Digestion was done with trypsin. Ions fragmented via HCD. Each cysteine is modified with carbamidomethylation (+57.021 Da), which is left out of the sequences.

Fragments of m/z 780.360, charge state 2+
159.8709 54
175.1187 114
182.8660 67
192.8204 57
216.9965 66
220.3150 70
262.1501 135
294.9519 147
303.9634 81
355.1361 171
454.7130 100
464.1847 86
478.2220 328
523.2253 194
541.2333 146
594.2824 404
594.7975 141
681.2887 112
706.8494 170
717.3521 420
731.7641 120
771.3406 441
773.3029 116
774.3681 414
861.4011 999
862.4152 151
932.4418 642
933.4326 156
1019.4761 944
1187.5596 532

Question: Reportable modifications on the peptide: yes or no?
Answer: No modifications to list.

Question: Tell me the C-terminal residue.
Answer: Residue: arginine (R).

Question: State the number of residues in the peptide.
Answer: 19 residues in total.

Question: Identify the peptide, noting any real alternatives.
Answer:
1. GSGGGGPASASGPAASESR [90%]

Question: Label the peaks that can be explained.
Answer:
m/z 175.1187: y1
m/z 262.1501: y2
m/z 478.2220: y4
m/z 717.3521: y7
m/z 774.3681: y8
m/z 861.4011: y9
m/z 932.4418: y10
m/z 1019.4761: y11
m/z 1187.5596: y13
m/z 594.2824: y13^2
m/z 541.2333: b8
m/z 355.1361: b6-H2O
m/z 523.2253: b8-H2O
m/z 681.2887: b10-H2O
m/z 771.3406: precursor-H2O^2

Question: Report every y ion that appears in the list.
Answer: y1, y2, y4, y7, y8, y9, y10, y11 and y13.